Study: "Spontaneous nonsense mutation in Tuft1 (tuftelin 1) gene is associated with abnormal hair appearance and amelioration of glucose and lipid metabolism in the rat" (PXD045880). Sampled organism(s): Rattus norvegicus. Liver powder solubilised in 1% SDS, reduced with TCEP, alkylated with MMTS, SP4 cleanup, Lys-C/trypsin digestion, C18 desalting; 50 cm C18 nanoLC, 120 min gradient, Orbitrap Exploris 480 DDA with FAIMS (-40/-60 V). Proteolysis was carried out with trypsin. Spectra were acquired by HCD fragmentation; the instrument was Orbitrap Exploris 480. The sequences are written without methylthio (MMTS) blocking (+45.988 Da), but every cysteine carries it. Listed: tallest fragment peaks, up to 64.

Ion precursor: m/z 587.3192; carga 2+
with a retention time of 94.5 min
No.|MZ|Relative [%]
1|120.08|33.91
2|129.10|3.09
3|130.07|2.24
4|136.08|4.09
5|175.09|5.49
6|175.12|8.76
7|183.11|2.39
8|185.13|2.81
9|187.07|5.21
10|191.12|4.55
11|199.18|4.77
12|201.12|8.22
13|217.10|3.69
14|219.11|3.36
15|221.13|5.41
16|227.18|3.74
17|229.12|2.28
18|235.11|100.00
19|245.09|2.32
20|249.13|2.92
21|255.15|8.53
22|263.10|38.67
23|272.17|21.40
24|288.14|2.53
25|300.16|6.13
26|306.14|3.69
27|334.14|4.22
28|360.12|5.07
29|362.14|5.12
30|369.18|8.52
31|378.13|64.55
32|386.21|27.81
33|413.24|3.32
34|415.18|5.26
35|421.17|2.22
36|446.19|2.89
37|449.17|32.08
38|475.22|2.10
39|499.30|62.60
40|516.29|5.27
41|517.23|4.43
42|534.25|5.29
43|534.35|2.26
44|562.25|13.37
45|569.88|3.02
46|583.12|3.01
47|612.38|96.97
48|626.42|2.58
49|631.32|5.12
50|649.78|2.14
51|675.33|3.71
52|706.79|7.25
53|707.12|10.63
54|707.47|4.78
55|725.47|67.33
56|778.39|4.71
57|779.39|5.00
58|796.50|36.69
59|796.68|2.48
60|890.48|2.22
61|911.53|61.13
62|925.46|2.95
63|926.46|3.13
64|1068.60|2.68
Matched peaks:
m/z 175.12: y(1) +R
m/z 272.17: y(2) +P
m/z 386.21: y(3) +N
m/z 499.30: y(4) +I
m/z 612.38: y(5) +L
m/z 725.47: y(6) +L
m/z 796.50: y(7) +A
m/z 911.53: y(8) +D
m/z 263.10: b(2) +DF
m/z 378.13: b(3) +D
m/z 449.17: b(4) +A
m/z 562.25: b(5) +L
m/z 675.33: b(6) +L
m/z 255.15: y(2)-NH3
m/z 369.18: y(3)-NH3
m/z 245.09: b(2)-H2O
m/z 360.12: b(3)-H2O
m/z 235.11: a(2)
m/z 421.17: a(4)
m/z 534.25: a(5)
m/z 185.13: int AL
m/z 187.07: int DA
m/z 199.18: int LL-CO
m/z 227.18: int LL
m/z 300.16: int DAL
m/z 334.14: int FDA
m/z 413.24: int DALL
m/z 120.08: Imm-F
Possible identities:
1) DFDALLINPR (99%)
Chemical formula: C53H84N14O16
Theoretical neutral mass: 1172.6190 Da
Mass error: +4.1 ppm
Bond coverage: 8 of 9
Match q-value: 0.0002
Source protein: Guanine deaminase (Gda, Q9WTT6)
Neutral mass: 1172.624 Da
Order not fixed by the main ion series: D1-F2